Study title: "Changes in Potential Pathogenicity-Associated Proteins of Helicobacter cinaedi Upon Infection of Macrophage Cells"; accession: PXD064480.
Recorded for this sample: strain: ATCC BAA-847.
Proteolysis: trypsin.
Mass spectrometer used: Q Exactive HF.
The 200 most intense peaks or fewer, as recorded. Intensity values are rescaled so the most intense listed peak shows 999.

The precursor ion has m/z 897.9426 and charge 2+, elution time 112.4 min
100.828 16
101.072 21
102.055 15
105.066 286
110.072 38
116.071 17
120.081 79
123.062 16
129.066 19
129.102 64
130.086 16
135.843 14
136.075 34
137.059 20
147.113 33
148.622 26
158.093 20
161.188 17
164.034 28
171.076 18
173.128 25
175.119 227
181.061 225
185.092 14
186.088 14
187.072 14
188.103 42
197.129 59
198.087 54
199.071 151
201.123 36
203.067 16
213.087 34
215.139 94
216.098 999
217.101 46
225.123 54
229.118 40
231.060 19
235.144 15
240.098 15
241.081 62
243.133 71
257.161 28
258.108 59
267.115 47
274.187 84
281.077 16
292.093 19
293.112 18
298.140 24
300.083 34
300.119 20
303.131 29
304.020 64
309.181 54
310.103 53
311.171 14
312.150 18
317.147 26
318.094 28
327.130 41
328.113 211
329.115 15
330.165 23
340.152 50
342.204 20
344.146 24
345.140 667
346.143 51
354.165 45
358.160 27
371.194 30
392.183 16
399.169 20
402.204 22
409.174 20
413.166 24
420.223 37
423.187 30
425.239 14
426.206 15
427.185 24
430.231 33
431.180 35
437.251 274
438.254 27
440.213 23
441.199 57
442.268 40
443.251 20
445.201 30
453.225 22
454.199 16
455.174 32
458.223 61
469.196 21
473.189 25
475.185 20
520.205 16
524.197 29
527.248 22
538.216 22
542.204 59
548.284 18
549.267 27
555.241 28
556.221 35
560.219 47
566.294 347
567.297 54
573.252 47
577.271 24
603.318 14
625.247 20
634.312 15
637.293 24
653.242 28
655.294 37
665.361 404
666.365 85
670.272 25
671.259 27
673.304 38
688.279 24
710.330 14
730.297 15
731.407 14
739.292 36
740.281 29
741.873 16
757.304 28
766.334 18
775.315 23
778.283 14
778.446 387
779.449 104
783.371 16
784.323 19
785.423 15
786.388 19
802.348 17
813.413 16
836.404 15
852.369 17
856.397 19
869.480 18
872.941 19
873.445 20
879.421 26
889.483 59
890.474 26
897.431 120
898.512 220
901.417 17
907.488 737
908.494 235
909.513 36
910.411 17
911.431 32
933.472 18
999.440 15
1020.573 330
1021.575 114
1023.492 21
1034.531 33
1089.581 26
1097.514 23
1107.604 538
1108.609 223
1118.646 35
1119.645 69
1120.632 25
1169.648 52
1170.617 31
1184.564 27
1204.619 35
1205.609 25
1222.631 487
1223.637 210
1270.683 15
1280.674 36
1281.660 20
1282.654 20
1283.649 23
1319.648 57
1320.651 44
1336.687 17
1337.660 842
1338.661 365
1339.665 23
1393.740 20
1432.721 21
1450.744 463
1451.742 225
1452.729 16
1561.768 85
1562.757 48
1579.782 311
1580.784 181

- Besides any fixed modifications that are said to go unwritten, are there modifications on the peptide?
  Yes, record deamidation on N5.

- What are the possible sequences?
  1. SQELN(deam)DSIEIVEYVR (firm)

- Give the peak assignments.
  175.12 [y1], 274.19 [y2], 437.25 [y3], 566.29 [y4], 665.36 [y5], 778.45 [y6], 907.49 [y7], 1020.57 [y8], 1107.60 [y9], 1222.63 [y10], 1337.66 [y11], 1450.74 [y12], 1579.78 [y13], 216.10 [b2], 345.14 [b3], 458.22 [b4], 573.25 [b5], 688.28 [b6], 775.32 [b7], 158.09 [y1-NH3], 257.16 [y2-NH3], 420.22 [y3-NH3], 548.28 [y4-H2O], 549.27 [y4-NH3], 889.48 [y7-H2O], 1204.62 [y10-H2O], 1319.65 [y11-H2O], 1432.72 [y12-H2O], 1561.77 [y13-H2O], 198.09 [b2-H2O], 199.07 [b2-NH3], 327.13 [b3-H2O], 328.11 [b3-NH3], 440.21 [b4-H2O], 441.20 [b4-NH3], 555.24 [b5-H2O], 556.22 [b5-NH3], 670.27 [b6-H2O], 757.30 [b7-H2O], 188.10 [a2], 317.15 [a3], 430.23 [a4], 173.13 [int SI-CO], 201.12 [int SI], 203.07 [int DS], 215.14 [int EL-CO], 225.12 [int EL-H2O], 229.12 [int LN(deam)], 231.06 [int N(deam)D], 240.10 [int QE-H2O], 243.13 [int EL], 258.11 [int QE], 293.11 [int EY], 300.08 [int N(deam)DS-H2O], 318.09 [int N(deam)DS], 330.17 [int SIE], 340.15 [int ELN(deam)-H2O], 342.20 [int EIV], 344.15 [int LN(deam)D], 358.16 [int ELN(deam)], 371.19 [int QEL], 392.18 [int VEY], 431.18 [int LN(deam)DS], 443.25 [int SIEI], 473.19 [int ELN(deam)D], 101.07 [imm Q], 102.06 [imm E], 136.08 [imm Y], 217.10 [b2 isotope], 329.12 [b3-NH3 isotope], 346.14 [b3 isotope], 438.25 [y3 isotope], 567.30 [y4 isotope], 666.37 [y5 isotope], 779.45 [y6 isotope], 908.49 [y7 isotope], 1021.58 [y8 isotope], 1108.61 [y9 isotope], 1223.64 [y10 isotope], 1320.65 [y11-H2O isotope], 1338.66 [y11 isotope], 1339.67 [y11 2nd isotope], 1451.74 [y12 isotope], 1580.78 [y13 isotope]